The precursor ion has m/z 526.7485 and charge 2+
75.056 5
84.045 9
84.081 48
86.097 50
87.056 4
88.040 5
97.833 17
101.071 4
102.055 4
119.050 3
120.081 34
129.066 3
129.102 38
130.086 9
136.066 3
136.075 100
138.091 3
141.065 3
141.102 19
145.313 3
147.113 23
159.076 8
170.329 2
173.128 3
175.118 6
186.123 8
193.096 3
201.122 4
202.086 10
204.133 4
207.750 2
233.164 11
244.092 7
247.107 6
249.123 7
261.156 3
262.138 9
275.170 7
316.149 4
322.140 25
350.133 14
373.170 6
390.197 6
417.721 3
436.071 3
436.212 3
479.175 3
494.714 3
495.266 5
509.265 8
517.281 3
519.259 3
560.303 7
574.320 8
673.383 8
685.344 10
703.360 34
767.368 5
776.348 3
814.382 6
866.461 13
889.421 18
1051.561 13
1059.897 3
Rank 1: YE(cam)EALQDK
Certainty: fair
Other candidates: (cam)-YEEALQDK, speculative
Protein's organism: Flavobacterium johnsoniae; Measured neutral mass: 1051.482 Da
Ions assigned, assuming the first: 84.05 Imm-E-H2O | 84.08 Imm-K-NH3 | 86.10 Imm-L/I | 88.04 Imm-D | 101.07 Imm-Q | 102.06 Imm-E | 129.10 y1-H2O | 130.09 y1-NH3 | 136.08 Imm-Y | 147.11 y1 | 244.09 internal-QD | 262.14 y2 | 322.14 a2 | 350.13 b2 | 373.17 y3-NH3 | 390.20 y3 | 436.21 y7-H2O++ | 479.18 b3 | 574.32 y5 | 685.34 y6-H2O | 703.36 y6 | 889.42 y7

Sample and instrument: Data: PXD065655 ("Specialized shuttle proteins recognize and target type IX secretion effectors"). Taxon: Flavobacterium johnsoniae. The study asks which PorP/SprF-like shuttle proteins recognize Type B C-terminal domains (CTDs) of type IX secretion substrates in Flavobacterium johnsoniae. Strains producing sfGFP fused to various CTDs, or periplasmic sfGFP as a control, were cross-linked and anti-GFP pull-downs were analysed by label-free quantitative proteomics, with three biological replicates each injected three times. Conditions of this sample: strain: CJ1827 (streptomycin-resistant derivative of ATCC 17061); material: cell lysate; medium: Casitone Yeast Extract (CYE); extract: anti-GFP co-immunoprecipitation after DSSO cross-linking. Cleaved with trypsin. Spectrometer: Q Exactive Plus. Charge deconvolution was applied to those fragments whose charge was readable.